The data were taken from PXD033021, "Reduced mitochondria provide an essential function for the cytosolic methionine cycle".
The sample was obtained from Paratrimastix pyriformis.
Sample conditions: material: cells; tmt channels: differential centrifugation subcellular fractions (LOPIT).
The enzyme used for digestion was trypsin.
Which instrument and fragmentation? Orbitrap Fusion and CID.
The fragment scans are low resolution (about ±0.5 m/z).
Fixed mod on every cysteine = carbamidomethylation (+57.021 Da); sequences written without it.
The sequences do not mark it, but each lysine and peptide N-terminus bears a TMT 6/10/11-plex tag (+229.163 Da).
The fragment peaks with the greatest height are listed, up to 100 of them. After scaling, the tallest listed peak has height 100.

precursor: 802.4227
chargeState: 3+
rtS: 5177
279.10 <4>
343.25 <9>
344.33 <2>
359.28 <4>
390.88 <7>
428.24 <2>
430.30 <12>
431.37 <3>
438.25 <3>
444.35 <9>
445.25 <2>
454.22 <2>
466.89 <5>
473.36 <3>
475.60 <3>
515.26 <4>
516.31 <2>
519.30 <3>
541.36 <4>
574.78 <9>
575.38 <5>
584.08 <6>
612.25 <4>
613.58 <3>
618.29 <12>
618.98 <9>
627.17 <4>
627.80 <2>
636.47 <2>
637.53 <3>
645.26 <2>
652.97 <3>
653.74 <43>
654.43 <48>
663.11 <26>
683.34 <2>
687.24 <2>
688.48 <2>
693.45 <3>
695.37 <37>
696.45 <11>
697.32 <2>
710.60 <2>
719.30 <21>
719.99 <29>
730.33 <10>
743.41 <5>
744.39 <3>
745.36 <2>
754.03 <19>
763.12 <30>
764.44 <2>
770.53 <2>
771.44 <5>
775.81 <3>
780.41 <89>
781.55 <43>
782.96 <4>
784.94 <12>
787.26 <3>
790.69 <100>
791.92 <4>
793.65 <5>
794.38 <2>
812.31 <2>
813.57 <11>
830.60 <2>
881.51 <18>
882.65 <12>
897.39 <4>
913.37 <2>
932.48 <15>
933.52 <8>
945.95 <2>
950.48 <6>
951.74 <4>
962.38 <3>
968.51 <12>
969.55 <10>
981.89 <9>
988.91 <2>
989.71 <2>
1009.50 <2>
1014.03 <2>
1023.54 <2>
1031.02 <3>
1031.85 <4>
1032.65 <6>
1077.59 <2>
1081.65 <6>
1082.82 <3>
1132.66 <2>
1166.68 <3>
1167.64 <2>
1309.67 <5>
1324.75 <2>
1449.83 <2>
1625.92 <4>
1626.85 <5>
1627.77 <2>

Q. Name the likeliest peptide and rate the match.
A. EAPPAPSASESALSTPPAATPAR
Confidence: very strong

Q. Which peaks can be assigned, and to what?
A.
343.25  y3
359.28  b1
390.88  y8 2+
430.30  b2
431.37  b2 13C
444.35  y4
445.25  y4 13C
515.26  y5
516.31  y5 13C
541.36  y11 2+
618.29  b11-H2O 2+
653.74  b12-H2O 2+
663.11  b12 2+
695.37  b5
696.45  b5 13C
719.30  b13 2+ or y15-H2O 2+
754.03  b14-H2O 2+
763.12  b14 2+
780.41  y8
781.55  y8 13C
813.57  b15 2+
881.51  y9
882.65  y9 13C
932.48  b8-H2O
933.52  b8-H2O 13C
968.51  y10
969.55  y10 13C
981.89  b19 2+
1081.65  y11
1082.82  y11 13C
1166.68  b10
1167.64  b10 13C
1324.75  b12
1625.92  b15

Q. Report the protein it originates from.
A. Regulator of MON1-CCZ1 complex N-terminal domain-containing protein (PAPYR_3464, A0ABQ8UPP9), residues 1601 to 1623.

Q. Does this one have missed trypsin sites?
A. No missed cleavages.